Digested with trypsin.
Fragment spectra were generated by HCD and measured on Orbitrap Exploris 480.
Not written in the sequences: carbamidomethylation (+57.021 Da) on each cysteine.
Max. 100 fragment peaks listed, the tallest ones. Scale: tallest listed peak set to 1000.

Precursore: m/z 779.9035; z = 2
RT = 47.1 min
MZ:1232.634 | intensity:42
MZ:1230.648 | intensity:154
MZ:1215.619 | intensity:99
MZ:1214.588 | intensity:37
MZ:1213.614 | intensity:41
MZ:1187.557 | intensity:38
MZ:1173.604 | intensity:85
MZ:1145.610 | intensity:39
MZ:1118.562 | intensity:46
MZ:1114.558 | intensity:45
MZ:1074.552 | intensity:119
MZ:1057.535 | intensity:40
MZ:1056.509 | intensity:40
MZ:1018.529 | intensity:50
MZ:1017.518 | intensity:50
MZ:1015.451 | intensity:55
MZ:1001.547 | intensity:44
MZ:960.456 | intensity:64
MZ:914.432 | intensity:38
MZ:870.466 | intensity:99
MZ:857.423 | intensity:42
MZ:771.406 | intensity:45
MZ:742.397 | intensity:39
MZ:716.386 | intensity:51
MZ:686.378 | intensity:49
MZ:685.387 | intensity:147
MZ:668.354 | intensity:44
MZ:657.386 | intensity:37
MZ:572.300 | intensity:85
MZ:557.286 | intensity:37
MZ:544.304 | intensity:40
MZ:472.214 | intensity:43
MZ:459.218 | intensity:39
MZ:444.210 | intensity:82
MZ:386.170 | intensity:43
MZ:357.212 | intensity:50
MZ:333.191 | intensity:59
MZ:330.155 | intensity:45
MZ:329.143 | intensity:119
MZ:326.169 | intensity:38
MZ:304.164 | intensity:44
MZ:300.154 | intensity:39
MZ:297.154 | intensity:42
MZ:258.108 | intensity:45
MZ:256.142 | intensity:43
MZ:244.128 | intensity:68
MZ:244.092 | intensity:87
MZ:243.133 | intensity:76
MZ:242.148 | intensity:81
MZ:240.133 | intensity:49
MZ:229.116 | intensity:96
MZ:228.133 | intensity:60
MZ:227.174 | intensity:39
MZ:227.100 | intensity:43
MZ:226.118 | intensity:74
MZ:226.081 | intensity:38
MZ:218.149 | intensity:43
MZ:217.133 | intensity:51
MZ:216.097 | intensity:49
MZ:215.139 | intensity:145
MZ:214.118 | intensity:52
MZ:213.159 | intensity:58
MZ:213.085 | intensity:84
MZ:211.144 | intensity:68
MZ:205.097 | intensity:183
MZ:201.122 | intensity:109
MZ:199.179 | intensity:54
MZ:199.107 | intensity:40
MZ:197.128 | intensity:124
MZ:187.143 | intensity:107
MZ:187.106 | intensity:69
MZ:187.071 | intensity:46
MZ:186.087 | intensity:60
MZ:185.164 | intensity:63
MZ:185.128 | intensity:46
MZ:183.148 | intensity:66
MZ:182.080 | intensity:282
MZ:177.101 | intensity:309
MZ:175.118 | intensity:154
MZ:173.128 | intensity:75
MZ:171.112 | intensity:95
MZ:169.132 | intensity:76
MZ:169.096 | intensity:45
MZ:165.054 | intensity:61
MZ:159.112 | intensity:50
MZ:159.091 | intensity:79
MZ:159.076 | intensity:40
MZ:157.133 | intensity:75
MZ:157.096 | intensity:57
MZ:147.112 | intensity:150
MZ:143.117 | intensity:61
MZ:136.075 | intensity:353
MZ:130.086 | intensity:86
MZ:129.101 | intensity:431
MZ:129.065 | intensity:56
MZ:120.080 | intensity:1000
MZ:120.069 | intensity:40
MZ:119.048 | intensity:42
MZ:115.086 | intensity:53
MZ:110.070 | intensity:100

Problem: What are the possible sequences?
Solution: {"KDSQLIGQFGVGFY": "99%"}

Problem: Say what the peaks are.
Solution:
182.08: y1
386.17: y3
244.13: b2
459.22: b4
572.30: b5
685.39: b6
742.40: b7
870.47: b8
1017.52: b9
1074.55: b10
1173.60: b11
1230.65: b12
226.12: b2-H2O
227.10: b2-NH3
668.35: b6-NH3
1057.54: b10-NH3
1213.61: b12-NH3
544.30: a5
657.39: a6
214.12: int GVG
304.16: int FGV
444.21: int DSQL
120.08: imm(F)
136.08: imm(Y)
1018.53: b9+i

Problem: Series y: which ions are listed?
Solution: y1 and y3.

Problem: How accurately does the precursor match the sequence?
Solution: m/z (calc) = 779.8986; error = +6.2 ppm.